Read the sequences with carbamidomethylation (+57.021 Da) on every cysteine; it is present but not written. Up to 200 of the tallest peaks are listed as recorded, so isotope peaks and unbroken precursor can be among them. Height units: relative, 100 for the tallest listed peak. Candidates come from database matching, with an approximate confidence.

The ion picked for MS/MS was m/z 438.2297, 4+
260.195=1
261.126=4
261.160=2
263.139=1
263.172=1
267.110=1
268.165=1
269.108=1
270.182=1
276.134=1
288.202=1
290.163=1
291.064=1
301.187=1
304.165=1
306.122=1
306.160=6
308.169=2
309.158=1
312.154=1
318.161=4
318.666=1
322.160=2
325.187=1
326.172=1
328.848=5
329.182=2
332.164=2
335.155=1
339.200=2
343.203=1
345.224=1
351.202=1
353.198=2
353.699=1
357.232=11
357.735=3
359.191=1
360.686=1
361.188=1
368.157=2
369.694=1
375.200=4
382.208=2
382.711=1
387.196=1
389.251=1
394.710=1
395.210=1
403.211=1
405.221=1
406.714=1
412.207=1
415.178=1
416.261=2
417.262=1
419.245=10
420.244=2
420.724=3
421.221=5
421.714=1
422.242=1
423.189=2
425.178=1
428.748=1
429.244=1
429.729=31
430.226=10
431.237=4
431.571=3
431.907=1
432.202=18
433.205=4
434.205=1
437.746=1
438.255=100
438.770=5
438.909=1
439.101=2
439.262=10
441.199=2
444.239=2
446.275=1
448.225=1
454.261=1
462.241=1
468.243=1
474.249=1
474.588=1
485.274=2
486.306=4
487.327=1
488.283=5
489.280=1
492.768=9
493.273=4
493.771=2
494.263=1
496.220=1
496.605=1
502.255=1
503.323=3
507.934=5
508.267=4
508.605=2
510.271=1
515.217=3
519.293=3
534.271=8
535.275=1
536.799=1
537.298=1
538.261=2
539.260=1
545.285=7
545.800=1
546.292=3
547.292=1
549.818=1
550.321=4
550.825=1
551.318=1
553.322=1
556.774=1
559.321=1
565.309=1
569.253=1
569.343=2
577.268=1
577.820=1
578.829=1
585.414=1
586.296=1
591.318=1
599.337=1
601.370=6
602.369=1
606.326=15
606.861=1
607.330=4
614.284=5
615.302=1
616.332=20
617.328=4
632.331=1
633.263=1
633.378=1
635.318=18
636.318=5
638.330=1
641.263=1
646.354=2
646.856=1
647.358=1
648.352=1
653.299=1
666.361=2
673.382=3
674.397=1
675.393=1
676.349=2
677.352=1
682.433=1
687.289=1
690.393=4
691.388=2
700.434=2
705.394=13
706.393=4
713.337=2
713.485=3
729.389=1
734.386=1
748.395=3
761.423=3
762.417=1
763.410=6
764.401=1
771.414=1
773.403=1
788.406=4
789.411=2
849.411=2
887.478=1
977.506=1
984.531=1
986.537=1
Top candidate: DLTEHGLPVDKLPCR
Conf.: 0.99
Modifications: only the fixed ones
Chemical formula: C75H124N22O24S
Calculated monoisotopic mass: 1748.8880 Da
Mass error: +1.0 ppm
Bonds covered: 12 of 14
Protein: Lipoxygenase family protein (MXAN_1744, Q1DBH9)
Peak identities:
mz,ion
335.155,y2
432.202,y3
545.285,y4
673.382,y5
788.406,y6
394.710,y6(2+)
887.478,y7
444.239,y7(2+)
984.531,y8
492.768,y8(2+)
328.848,y8(3+)
577.820,y10(2+)
646.354,y11(2+)
431.237,y11(3+)
474.249,y12(3+)
507.934,y13(3+)
653.299,b6
415.178,y3-NH3
312.154,b3-H2O
441.199,b4-H2O
329.182,y8(3+) 13C
395.210,y6(2+) 13C
431.571,y11(3+) 13C
431.907,y11(3+) 13C2
433.205,y3 13C
434.205,y3 13C2
474.588,y12(3+) 13C
493.273,y8(2+) 13C
493.771,y8(2+) 13C2
508.267,y13(3+) 13C
508.605,y13(3+) 13C2
546.292,y4 13C
547.292,y4 13C2
646.856,y11(2+) 13C
647.358,y11(2+) 13C2
789.411,y6 13C

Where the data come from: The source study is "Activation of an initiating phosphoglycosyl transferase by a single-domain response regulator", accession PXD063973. Origin (species): Myxococcus xanthus DK 1622. Proteins were cut into peptides with trypsin. Which instrument and fragmentation? Orbitrap Exploris 480 and HCD.